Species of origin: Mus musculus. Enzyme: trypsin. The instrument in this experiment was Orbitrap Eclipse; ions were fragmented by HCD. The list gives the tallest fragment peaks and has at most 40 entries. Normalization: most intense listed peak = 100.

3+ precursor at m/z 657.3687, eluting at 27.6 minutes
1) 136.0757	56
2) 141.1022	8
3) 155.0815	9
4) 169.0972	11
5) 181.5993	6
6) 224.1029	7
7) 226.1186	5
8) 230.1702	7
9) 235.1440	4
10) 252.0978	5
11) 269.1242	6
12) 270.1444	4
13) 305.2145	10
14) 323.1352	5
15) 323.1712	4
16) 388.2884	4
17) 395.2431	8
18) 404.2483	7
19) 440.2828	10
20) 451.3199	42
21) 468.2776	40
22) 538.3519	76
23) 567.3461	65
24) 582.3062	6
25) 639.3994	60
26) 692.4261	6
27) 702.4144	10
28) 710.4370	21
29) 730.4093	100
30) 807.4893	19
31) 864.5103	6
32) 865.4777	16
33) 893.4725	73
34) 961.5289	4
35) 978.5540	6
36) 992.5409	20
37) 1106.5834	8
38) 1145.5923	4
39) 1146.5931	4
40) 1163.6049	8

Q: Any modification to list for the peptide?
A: Yes. Modification(s): a TMTpro tag on the N-terminus and a TMTpro tag on K12.

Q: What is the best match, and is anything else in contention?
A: (tmtpro)-YVYYVNGPATSK(tmtpro)
ID confidence: 99%

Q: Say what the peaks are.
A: Y immonium at 136.0757; int(PA-CO) at 141.1022; int(GP) at 155.0815; int(PA) at 169.0972; int(GPA) at 226.1186; int(NGP) at 269.1242; int(PAT) at 270.1444; intact tag at 305.2145; y5-H2O^2+ at 395.2431; y5^2+ at 404.2483; a1 at 440.2828; y1 at 451.3199; b1 at 468.2776; y2 at 538.3519; b2 at 567.3461; y3 at 639.3994; y4-H2O at 692.4261; a3 at 702.4144; y4 at 710.4370; b3 at 730.4093; y5 at 807.4893; y6 at 864.5103; a4 at 865.4777; b4 at 893.4725; y7-NH3 at 961.5289; y7 at 978.5540; b5 at 992.5409; b6 at 1106.5834; b7-H2O at 1145.5923; b7-H2O M+1 at 1146.5931; b7 at 1163.6049

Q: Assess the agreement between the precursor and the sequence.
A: Theoretical m/z = 657.3675, thus error = +1.9 ppm.

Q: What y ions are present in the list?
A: y1, y2, y3, y4, y5, y6 and y7.

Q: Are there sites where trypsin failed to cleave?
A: No missed sites.